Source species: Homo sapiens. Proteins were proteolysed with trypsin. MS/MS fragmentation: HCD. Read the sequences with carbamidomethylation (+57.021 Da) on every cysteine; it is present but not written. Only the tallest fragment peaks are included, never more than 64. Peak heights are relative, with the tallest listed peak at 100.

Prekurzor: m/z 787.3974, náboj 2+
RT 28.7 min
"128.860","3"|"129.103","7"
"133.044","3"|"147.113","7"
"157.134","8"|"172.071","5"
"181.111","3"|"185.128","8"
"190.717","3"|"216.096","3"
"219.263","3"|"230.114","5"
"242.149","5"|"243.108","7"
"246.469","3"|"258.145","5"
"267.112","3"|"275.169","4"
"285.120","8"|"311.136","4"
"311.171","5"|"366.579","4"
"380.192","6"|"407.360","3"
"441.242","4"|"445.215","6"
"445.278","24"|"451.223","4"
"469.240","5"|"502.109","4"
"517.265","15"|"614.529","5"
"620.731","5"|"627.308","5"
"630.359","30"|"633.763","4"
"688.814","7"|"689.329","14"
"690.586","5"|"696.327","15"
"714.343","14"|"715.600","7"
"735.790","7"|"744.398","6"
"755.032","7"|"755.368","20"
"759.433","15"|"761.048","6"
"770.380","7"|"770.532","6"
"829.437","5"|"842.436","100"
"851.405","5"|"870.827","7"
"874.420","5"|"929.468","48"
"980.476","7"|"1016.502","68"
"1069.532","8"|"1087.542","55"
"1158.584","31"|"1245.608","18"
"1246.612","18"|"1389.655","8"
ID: LAGSSAASSPN(deam)GQGLQK
Confidence: 99%
Molecular formula: C64H108N20O26
Calculated monoisotopic mass: 1572.7744 Da
Mass error: +3.7 ppm
Bonds covered: 12 of 16
From protein: Zinc finger protein 423 (ZNF423, Q2M1K9)
Residues: 1046-1062
Species: Homo sapiens
Residues the ladder does not order: L1-A2, P10-N11, G12-Q13, G14-L15
Fragment matches: 129.10 y1-H2O, 147.11 y1, 157.13 a2, 185.13 b2, 216.10 int. AGS, 230.11 int. SAA, 242.15 b3, 243.11 int. GQG, 258.15 y2-NH3, 275.17 y2, 311.17 b4-H2O, 445.28 y4, 469.24 b6-H2O, 627.31 b8-H2O, 630.36 y6, 714.34 b9-H2O, 842.44 y8, 929.47 y9, 1016.50 y10, 1069.53 y11-H2O, 1087.54 y11, 1158.58 y12, 1245.61 y13, 1246.61 y13 isotope, 1389.66 y15